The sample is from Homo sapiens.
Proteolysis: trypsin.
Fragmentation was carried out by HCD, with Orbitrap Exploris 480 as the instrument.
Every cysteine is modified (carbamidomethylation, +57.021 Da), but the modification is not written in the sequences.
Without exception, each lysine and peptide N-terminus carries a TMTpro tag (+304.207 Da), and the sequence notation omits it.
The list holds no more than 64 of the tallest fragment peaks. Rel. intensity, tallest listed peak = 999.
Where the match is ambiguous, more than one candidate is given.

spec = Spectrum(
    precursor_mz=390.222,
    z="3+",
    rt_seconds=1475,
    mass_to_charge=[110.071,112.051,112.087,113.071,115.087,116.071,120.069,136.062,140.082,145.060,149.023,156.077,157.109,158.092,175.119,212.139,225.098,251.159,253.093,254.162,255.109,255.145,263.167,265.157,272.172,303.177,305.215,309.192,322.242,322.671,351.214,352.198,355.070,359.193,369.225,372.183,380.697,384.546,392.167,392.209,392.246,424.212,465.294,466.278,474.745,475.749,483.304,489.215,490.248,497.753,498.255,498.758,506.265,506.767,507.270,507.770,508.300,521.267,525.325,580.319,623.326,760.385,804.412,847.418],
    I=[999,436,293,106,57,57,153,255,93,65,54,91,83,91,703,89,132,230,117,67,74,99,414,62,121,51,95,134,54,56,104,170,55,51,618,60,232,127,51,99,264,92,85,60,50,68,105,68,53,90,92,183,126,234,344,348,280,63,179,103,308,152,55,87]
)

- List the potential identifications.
  SHDRPPR (0.99)

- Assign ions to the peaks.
  175.119: y1, 272.172: y2, 369.225: y3, 525.325: y4, 263.167: y4++, 392.246: b1, 265.157: b2++, 322.671: b3++, 157.109: y1-H2O, 158.092: y1-NH3, 254.162: y2-H2O, 255.145: y2-NH3, 351.214: y3-H2O, 352.198: y3-NH3, 508.300: y4-NH3, 623.326: y5-NH3, 760.385: y6-NH3, 380.697: y6-NH3++, 392.209: b4-NH3++, 384.546: precursor-NH3+++, 225.098: int HD-CO, 253.093: int HD, 110.071: imm(H), 112.087: imm(R-NH3), 305.215: cleaved tag

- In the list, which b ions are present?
  b1, b2 and b3.

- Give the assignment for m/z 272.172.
  For m/z 272.172, the assignment is y2: the last 2 residues (PR), charge 1+.

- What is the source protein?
  Tight junction protein 1 (TJP1, Q07157), residues 303 to 309.